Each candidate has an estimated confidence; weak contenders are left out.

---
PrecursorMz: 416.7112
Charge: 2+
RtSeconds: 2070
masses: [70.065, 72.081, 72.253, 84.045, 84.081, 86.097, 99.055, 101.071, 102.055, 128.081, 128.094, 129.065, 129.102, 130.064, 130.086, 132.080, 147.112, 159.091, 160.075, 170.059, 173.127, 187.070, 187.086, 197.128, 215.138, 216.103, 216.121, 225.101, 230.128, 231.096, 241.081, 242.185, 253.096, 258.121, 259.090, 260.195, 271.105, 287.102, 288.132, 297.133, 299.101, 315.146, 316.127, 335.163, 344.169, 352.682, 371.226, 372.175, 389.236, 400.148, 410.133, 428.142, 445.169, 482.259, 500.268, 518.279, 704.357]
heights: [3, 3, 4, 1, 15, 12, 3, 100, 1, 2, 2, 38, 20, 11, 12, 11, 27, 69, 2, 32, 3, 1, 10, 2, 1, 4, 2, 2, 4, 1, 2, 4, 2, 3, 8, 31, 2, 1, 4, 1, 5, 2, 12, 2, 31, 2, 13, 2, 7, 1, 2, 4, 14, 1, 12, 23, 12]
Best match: GAWEELK (prob. 0.99)
Chemical formula: C38H57N9O12 | Intensity explained: 80% | Bonds covered: 5 of 6 | Organism: Nitrospira moscoviensis
What each peak is: 147.112 = y1 | 260.195 = y2 | 389.236 = y3 | 518.279 = y4 | 704.357 = y5 | 352.682 = y5(2+) | 129.065 = b2 | 315.146 = b3 | 129.102 = y1-H2O | 130.086 = y1-NH3 | 242.185 = y2-H2O | 371.226 = y3-H2O | 500.268 = y4-H2O | 344.169 = y5-NH3(2+) | 297.133 = b3-H2O | 101.071 = a2 | 230.128 = int AW-CO | 231.096 = int EE-CO | 241.081 = int EE-H2O | 258.121 = int AW | 259.090 = int EE | 288.132 = int WE-CO | 316.127 = int WE | 372.175 = int EEL | 445.169 = int WEE | 84.045 = E-H2O immonium | 84.081 = K-NH3 immonium | 86.097 = L/I immonium | 102.055 = E immonium | 159.091 = W immonium

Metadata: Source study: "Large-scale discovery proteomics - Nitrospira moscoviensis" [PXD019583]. Organism(s): Nitrospira moscoviensis. Sample conditions: run type: fraction series; strain: M-1; genome: NZ_CP011801.1; material: cells; medium: NOB mineral salts medium with nitrite; setting: membrane bioreactor, steady state; extract: soluble protein fraction, high pH reversed-phase fractionated; fraction: high pH fraction 2. Proteolysis: trypsin. The mass spectrometer used for acquisition was Q Exactive.